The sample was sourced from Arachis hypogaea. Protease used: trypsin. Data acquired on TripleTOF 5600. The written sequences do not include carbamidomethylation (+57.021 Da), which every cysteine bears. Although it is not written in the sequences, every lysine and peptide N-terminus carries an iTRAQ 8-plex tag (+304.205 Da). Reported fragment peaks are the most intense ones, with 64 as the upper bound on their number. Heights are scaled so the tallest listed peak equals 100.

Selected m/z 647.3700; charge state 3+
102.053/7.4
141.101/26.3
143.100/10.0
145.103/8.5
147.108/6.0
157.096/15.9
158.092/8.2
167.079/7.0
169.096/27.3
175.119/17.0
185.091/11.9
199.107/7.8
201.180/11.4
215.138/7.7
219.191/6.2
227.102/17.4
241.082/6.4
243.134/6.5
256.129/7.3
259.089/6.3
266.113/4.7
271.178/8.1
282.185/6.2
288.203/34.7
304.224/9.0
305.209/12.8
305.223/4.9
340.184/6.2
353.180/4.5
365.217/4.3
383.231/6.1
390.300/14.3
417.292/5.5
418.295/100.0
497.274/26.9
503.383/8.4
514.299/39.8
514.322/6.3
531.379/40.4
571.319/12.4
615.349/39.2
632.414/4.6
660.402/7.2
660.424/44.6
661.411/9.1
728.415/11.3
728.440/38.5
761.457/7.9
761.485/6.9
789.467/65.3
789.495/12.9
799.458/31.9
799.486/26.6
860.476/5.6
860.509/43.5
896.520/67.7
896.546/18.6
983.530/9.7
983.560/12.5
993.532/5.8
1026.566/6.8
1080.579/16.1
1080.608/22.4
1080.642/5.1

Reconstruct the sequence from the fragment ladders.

For the precursor at m/z 647.3700 in charge state 3+, the neutral mass is 1939.088 Da.

y ladder from the C-terminus, baseline water + proton = 19.018:
y1 175.119: +156.101 = R
y2 288.203: +113.084 = L/I
y4 514.299: +226.096 = possibly E + P
y5 615.349: +101.050 = T
y6 728.440: +113.091 = L/I
y7 799.458: +71.018 = A
y8 896.520: +97.062 = P
y9 983.560: +87.040 = S
y10 1080.608: +97.048 = P
Going from the last y ion to the whole peptide (MH+): 859.49 = a stretch that the mass alone does not identify

Take a proton (1.007) as the start and read the b series from the N-terminus:
b1 418.295: +417.288 = L/I with the terminal +304.21
b2 531.379: +113.084 = L/I
b3 660.424: +129.045 = E
b4 789.467: +129.043 = E
b5 860.509: +71.042 = A

So far the sequence reads LLEEAPSPALT<226.096>LR, with masses in place of the unread parts. Leu and Ile weigh the same, so both are written L.

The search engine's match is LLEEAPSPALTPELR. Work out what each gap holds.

226.096 = PE (calculated 226.095)
Total: 1939.093 Da calculated, 1939.088 Da from the precursor.

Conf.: confident, 99%
Ions assigned: 175.12 [y1], 288.20 [y2], 514.30 [y4], 615.35 [y5], 728.44 [y6], 799.46 [y7], 896.52 [y8], 983.56 [y9], 1080.61 [y10], 418.30 [b1], 531.38 [b2], 660.42 [b3], 789.47 [b4], 860.51 [b5], 158.09 [y1-NH3], 271.18 [y2-NH3], 497.27 [y4-NH3], 1026.57 [b7-H2O], 390.30 [a1], 503.38 [a2], 141.10 [int(AP-CO)], 157.10 [int(PS-CO)], 169.10 [int(AP)], 185.09 [int(PS)], 199.11 [int(TP)], 215.14 [int(LT)], 227.10 [int(PE)], 243.13 [int(LE)], 256.13 [int(APS)], 340.18 [int(PEL)], 353.18 [int(APSP)], 383.23 [int(PALT)]